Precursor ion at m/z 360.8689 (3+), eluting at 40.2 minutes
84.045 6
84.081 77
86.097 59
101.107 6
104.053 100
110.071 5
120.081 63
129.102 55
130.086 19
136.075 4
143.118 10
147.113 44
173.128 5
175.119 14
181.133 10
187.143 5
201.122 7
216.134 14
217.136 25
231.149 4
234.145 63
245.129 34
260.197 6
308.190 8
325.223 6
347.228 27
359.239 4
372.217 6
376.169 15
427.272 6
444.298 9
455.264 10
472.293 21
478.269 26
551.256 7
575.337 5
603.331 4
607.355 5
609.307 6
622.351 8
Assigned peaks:
84.08 → Imm-K-NH3
86.10 → Imm-L/I
101.11 → a1
104.05 → Imm-M
120.08 → Imm-F
129.10 → y1-H2O
130.09 → y1-NH3
147.11 → y1
173.13 → int(IS-CO)
201.12 → int(IS)
216.13 → y2-H2O
234.15 → y2
245.13 → int(PF)
325.22 → b3
347.23 → y3
376.17 → int(PFM)
444.30 → a4
455.26 → b4-NH3
472.29 → b4
478.27 → y4
575.34 → a5
603.33 → b5
609.31 → y5
Top candidate: KVPFMMISK (confident, 99%)
Modified residues: none
Molecular formula: C50H85N11O11S2
Monoisotopic mass: 1079.5871 Da
Matched intensity: 83%
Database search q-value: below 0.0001
Source protein: Acetyl-coenzyme A carboxylase carboxyl transferase subunit beta (accD, A0A1H4JG32)
Neutral mass: 1079.585 Da

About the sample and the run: Material from Maribacter sp. MAR_2009_72 was analysed. The sample: strain: MAR_2009_72 (DSM 29384); material: cells; medium: HaHa_100V with 0.3 g/L casamino acids; treatment: galactose; dose: 2 g/L; time: harvest at OD600 0.25. Protein cleavage by trypsin. Mass spectrometer: Q Exactive HF. Fragmentation method: HCD.